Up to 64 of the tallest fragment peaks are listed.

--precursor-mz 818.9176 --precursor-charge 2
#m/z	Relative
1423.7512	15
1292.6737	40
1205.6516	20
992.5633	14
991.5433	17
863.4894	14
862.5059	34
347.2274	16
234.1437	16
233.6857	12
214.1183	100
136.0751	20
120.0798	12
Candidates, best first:
* VNMSDVESMALILSK: secure, 99%
Modifications: none | Calculated mass: 1635.8212 Da | Mass error: -0.3 ppm | Share of listed intensity explained: 74% | Bonds covered: 7 of 14 | Protein's organism: Nezara viridula | Neutral mass: 1635.821 Da
Matched peaks: 234.1437 -> y2 +SK, 347.2274 -> y3 +L, 862.5059 -> y8, 991.5433 -> y9 +E, 1205.6516 -> y11 +DV, 1292.6737 -> y12 +S, 214.1183 -> b2 +VN

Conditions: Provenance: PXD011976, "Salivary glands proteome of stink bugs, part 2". The biological material was derived from Nezara viridula. Conditions of this sample: material: salivary glands; sex and stage: mature female; extract: soluble protein extract, trypsin digest. Digestion was done with trypsin. What were the spectra measured on? Q Exactive Plus.